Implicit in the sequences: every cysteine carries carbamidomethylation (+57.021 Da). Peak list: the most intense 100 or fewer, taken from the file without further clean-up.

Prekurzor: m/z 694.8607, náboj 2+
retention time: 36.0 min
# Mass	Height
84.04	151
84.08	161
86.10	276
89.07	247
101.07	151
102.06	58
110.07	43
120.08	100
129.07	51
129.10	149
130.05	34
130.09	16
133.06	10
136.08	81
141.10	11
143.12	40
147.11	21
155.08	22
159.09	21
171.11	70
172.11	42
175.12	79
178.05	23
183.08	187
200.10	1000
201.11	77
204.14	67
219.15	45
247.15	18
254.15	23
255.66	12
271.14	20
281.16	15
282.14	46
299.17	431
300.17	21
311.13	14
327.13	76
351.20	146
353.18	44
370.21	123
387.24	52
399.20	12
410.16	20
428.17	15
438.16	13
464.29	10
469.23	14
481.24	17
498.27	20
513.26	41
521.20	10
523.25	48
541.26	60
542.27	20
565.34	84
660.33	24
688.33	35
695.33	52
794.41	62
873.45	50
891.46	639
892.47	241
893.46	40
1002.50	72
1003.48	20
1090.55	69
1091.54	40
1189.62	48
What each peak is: [(147.11, "y1 +K"), (204.14, "y2 +G"), (351.20, "y3 +F"), (464.29, "y4 +I"), (565.34, "y5 +T"), (794.41, "y8 +GGD"), (891.46, "y9 +P"), (1090.55, "y11 +AQ"), (1189.62, "y12 +V"), (200.10, "b2 +AQ"), (299.17, "b3 +V"), (370.21, "b4 +A"), (498.27, "b5 +Q"), (129.10, "y1-H2O"), (130.09, "y1-NH3"), (873.45, "y9-H2O"), (1002.50, "y10-NH3"), (183.08, "b2-NH3"), (281.16, "b3-H2O"), (282.14, "b3-NH3"), (353.18, "b4-NH3"), (481.24, "b5-NH3"), (172.11, "a2"), (143.12, "int. VA-CO"), (155.08, "int. PG"), (171.11, "int. VA"), (327.13, "int. PGGD"), (541.26, "int. PGGDTI"), (84.04, "Imm-Q-NH3"), (84.08, "Imm-K-NH3"), (86.10, "Imm-L/I"), (101.07, "Imm-Q"), (120.08, "Imm-F"), (201.11, "b2 13C"), (300.17, "b3 13C"), (542.27, "int. PGGDTI 13C")]
Match: AQVAQPGGDTIFGK - secure, 99%
Molecular formula: C61H97N17O20
Mass error: -2.0 ppm
Bond coverage: 10 of 13
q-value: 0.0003
Species: Mus musculus
Observed mass: 1387.707 Da
Order taken from the database: A1-Q2, G7-D9

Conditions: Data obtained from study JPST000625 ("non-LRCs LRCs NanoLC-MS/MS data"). The sample under study is from Mus musculus. FACS-sorted CD133+CD24– neural progenitor cells by H2B-GFP intensity; proteins digested and analysed by nanoLC-MS/MS on a Q Exactive, two injections per sample. Conditions of this sample: material: neural progenitor cells (CD133+CD24–), lateral ganglionic eminence; genotype: Tet-on H2B-GFP transgenic; treatment: doxycycline pulse at E9.5; time: embryonic day 17.5. The digest was prepared with trypsin. MS instrument: Q Exactive.